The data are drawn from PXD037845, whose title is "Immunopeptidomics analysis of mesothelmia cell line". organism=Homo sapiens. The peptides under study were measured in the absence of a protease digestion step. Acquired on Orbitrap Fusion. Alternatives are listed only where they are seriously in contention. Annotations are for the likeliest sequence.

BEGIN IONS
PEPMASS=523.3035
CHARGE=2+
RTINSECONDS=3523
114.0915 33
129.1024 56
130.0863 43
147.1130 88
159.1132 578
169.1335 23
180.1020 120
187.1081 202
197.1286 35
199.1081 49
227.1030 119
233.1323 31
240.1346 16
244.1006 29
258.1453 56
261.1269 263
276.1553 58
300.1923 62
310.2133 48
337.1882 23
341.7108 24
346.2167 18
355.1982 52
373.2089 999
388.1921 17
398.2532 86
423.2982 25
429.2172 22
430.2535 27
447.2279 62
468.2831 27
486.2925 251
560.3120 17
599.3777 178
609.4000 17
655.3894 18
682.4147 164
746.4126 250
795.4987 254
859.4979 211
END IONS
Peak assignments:
ion	m/z
y5	486.2925
y6 +L	599.3777
b3 +IVS	300.1923
b4 +M[Oxidation]	447.2279
b5 +L	560.3120
b7 +SV	746.4126
y1-H2O	114.0915
y5-H2O	468.2831
y7-CH4SO	682.4147
b4-H2O	429.2172
Rank 1: IVSM[Oxidation]LSVPAI (0.90)
Mods: oxidation on M4
Formula: C47H84N10O14S
Explained intensity: 23%
Bond coverage: 4 of 9
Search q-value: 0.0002
Source protein: Pre-mRNA-splicing factor ATP-dependent RNA helicase PRP16 (DHX38, Q92620)
Taxon: Homo sapiens